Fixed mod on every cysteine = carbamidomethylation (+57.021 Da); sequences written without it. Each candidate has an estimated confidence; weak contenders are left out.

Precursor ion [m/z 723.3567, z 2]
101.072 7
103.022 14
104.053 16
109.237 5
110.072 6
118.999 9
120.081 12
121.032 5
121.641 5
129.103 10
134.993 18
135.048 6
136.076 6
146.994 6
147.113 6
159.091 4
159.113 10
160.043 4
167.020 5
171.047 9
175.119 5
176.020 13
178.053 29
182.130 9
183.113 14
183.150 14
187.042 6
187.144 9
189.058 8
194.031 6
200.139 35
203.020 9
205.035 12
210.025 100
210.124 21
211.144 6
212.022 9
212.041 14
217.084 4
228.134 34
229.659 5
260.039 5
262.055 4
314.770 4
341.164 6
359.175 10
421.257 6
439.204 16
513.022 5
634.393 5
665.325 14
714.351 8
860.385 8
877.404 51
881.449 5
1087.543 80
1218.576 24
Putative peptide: QVMPLPDEDVFR
Assignment confidence: 0.99
Modifications: none
Theoretical neutral mass: 1444.7021 Da
Precursor mass error: -2.2 ppm
Matched intensity: 48%
Peaks accounted for:
  101.072 a1
  104.053 immonium M
  120.081 immonium F
  175.119 y1
  183.150 internal PL-CO
  200.139 a2
  210.124 b2-H2O
  211.144 internal PL
  228.134 b2
  341.164 b3-H2O
  359.175 b3
  421.257 y3
  439.204 y7++
  665.325 y5
  714.351 p-H2O++
  860.385 y7-NH3
  877.404 y7
  1087.543 y9
  1218.576 y10

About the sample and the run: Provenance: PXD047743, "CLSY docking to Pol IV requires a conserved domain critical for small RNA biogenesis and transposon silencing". This sample is of Arabidopsis thaliana origin. Conditions of this sample: material: flowers, immunoprecipitated. The protein sample was treated with trypsin for digestion. The instrument used was Q Exactive.